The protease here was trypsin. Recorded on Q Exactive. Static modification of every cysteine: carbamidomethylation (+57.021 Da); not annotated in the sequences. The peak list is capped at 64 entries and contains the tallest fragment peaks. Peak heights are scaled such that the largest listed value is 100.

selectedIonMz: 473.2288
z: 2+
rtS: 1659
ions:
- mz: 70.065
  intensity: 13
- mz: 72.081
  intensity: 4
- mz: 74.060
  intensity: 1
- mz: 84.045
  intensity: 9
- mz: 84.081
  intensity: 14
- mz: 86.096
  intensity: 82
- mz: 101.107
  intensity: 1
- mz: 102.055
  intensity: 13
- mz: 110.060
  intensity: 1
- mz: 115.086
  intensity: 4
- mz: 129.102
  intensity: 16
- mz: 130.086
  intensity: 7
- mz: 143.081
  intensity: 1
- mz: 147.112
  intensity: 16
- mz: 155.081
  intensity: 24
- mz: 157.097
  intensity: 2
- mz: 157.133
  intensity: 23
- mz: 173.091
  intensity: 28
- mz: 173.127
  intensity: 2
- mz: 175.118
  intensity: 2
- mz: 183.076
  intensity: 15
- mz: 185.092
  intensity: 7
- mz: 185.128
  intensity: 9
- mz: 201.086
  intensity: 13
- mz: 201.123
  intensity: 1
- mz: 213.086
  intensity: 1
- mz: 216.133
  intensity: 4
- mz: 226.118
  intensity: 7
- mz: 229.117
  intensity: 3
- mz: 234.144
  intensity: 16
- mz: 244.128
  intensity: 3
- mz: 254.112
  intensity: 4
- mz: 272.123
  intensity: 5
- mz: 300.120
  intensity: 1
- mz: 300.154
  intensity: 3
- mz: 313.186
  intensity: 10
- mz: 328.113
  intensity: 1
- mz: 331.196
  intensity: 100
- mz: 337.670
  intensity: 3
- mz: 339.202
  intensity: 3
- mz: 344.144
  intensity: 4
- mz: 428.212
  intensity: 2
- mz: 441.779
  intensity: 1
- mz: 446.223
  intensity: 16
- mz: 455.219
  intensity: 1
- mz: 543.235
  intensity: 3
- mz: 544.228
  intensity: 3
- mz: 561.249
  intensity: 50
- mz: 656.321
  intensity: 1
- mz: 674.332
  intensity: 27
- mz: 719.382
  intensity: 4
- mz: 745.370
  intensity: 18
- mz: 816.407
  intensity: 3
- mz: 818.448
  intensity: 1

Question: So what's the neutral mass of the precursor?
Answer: 944.443 Da, calculated as (m/z − 1.00728) × 2.

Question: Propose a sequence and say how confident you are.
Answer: EAALDDPSK [0.99]

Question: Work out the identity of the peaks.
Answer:
y1 147.112
y2 234.144
y3 331.196
y4 446.223
y5 561.249
y6 674.332
y6++ 337.670
y7 745.370
y8 816.407
b2 201.086
b3 272.123
y1-H2O 129.102
y1-NH3 130.086
y2-H2O 216.133
y3-H2O 313.186
y4-H2O 428.212
y5-H2O 543.235
y5-NH3 544.228
y6-H2O 656.321
b2-H2O 183.076
b3-H2O 254.112
a1 102.055
a2 173.091
a3 244.128
int. AA-CO 115.086
int. AA 143.081
int. PS-CO 157.097
int. AL-CO 157.133
int. PS 185.092
int. AL 185.128
int. LD-CO 201.123
int. DP 213.086
int. LD 229.117
int. DPS 300.120
int. ALD 300.154
int. DDP 328.113
int. LDD 344.144
imm P 70.065
imm E-H2O 84.045
imm K-NH3 84.081
imm L/I 86.096
imm K 101.107

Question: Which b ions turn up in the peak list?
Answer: b2 and b3.

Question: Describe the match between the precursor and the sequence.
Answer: Theory gives m/z 473.2298; the error is then -2.2 ppm.

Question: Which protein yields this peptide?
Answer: Tetraspanin (MEDL_65061, A0A8S3V7D8), residues 183 to 191 (not unique: other genes encoding it, 1).

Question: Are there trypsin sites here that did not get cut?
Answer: No, none.